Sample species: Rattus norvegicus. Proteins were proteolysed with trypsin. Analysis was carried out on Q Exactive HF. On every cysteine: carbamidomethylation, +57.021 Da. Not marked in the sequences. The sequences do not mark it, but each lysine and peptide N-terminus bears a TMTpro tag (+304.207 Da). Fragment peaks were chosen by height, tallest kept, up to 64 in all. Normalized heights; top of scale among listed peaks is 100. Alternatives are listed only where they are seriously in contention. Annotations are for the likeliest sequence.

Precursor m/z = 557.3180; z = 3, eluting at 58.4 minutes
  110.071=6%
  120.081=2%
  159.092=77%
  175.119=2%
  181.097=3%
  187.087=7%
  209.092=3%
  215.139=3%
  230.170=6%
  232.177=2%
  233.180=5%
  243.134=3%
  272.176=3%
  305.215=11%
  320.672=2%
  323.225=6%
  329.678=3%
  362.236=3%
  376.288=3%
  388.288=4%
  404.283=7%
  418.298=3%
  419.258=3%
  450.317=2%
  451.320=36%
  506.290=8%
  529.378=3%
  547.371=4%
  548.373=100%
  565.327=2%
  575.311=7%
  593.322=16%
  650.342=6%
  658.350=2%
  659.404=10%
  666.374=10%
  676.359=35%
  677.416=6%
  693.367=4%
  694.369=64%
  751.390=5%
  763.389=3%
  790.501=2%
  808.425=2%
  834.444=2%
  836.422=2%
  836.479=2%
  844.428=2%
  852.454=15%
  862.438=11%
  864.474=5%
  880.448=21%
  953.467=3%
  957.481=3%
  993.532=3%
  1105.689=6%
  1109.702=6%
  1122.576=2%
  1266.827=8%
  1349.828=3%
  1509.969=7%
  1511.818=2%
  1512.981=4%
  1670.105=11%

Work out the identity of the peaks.
451.32 -> y1, 548.37 -> y2, 677.42 -> y3, 790.50 -> y4, 362.24 -> b1, 419.26 -> b2, 506.29 -> b3, 593.32 -> b4, 694.37 -> b5, 880.45 -> b6, 993.53 -> b7, 1122.58 -> b8, 659.40 -> y3-H2O, 575.31 -> b4-H2O, 676.36 -> b5-H2O, 862.44 -> b6-H2O, 565.33 -> a4, 666.37 -> a5, 852.45 -> a6, 215.14 -> int. LE-CO, 243.13 -> int. LE, 159.09 -> immonium W, 305.22 -> whole tag

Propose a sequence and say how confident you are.
GGSSTWLEPK - secure, 99%